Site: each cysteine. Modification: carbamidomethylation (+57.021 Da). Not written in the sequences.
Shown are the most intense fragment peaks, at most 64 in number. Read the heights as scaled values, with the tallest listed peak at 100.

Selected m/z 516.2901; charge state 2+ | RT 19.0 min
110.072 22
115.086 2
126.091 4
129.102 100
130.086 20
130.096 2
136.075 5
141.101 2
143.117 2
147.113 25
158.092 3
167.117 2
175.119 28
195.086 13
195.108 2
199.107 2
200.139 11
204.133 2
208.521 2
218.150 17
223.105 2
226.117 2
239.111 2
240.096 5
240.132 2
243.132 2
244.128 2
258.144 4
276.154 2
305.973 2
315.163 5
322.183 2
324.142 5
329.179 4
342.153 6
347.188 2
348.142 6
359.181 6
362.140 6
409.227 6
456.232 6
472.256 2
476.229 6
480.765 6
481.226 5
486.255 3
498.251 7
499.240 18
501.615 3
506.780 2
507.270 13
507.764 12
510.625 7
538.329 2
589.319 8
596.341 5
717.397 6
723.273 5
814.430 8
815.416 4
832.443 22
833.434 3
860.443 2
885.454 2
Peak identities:
- 147.11: y1 +K
- 218.15: y2 +A
- 347.19: y3 +E
- 476.23: y4 +E
- 589.32: y5 +L
- 832.44: y7 +DK
- 480.77: y8(2+) +K
- 200.14: b2 +AK
- 315.16: b3 +D
- 814.43: b7
- 885.45: b8 +A
- 129.10: y1-H2O
- 130.09: y1-NH3
- 329.18: y3-H2O
- 815.42: y7-NH3
- 472.26: y8-NH3(2+)
- 538.33: b5-H2O
- 486.26: internal-DKLE
Sequences that fit:
#1 AKDKLEEAK [99%]
PTMs: none
Elemental formula: C44H78N12O16
Mass error: -0.2 ppm
Explained intensity: 50%
Cleavages seen: 8 of 8
Observed mass: 1030.566 Da

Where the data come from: Sample origin: Homo sapiens. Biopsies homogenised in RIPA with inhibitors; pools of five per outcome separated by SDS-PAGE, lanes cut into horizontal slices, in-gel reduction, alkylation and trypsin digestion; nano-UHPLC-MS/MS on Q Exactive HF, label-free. Sample conditions: run type: fraction series; material: kidney cortex biopsy, pooled; fraction: gel slice 22. Enzymatic digestion was performed using trypsin. Recorded on Q Exactive HF.